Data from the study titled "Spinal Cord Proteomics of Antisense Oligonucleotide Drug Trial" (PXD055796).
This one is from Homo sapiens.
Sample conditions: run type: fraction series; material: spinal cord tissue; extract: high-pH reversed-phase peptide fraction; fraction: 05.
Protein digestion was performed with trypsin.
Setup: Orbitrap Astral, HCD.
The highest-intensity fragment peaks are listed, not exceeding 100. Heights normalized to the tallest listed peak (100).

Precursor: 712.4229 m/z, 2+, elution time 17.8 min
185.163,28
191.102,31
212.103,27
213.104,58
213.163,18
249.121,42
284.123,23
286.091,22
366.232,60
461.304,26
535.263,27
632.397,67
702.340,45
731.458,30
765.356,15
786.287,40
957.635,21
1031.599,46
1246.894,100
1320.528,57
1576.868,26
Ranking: {"[TMTpro]-DLVVLLFETA": 0.75}
Observed mass: 1422.831 Da
Fragment matches: 191.102 -> y2, 632.397 -> b3, 731.458 -> b4, 957.635 -> b6